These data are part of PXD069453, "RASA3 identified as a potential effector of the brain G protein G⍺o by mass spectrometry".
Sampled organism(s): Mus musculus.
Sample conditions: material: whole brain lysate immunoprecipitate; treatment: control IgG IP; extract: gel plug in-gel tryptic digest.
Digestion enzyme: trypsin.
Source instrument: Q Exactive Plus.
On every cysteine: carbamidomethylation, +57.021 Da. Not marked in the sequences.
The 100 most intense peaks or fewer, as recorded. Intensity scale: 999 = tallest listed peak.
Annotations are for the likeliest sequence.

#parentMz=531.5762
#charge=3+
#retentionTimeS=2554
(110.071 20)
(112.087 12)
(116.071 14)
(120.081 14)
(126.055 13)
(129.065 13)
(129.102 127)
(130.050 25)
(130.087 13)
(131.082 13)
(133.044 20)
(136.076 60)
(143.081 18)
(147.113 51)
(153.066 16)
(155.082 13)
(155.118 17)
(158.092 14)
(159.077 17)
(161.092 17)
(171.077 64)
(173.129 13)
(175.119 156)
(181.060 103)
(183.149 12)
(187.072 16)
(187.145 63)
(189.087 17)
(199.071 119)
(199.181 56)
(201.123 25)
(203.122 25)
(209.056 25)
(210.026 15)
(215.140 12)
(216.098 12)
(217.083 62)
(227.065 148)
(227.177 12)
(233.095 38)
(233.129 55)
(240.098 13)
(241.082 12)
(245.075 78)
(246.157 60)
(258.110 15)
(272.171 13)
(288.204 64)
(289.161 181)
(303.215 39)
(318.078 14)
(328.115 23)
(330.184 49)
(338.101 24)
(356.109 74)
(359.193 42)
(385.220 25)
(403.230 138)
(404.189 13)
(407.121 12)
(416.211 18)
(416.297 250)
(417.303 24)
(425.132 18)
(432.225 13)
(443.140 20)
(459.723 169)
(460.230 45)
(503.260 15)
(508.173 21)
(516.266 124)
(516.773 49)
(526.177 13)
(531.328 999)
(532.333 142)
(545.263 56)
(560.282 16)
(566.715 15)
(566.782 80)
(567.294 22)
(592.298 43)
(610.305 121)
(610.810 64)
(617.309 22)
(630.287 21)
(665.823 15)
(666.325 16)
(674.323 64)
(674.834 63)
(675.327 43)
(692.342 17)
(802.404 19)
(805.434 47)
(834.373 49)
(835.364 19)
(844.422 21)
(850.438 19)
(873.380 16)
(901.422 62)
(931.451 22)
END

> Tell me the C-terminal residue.
Arginine, written R.

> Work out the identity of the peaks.
112.087: R-17 immonium; 158.092: y1-17; 175.119: y1; 217.083: a2; 227.065: b2-18; 245.075: b2; 289.161: y3; 330.184: y6^2+; 356.109: b3-18; 359.193: TISG internal; 404.189: y4; 416.211: y8^2+; 443.140: b4-18; 459.723: y9^2+; 503.260: y5; 516.266: y10^2+; 516.773: y10^2+ isotope; 566.782: y11^2+; 610.305: y12^2+; 610.810: y12^2+ isotope; 665.823: y13-18^2+; 666.325: y13-17^2+; 674.834: y13^2+; 901.422: y9-17

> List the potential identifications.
{"EDESTISGDRVDGGR": "secure"}

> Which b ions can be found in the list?
b2.

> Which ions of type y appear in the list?
y1, y3, y4, y5, y6, y8, y9, y10, y11, y12 and y13.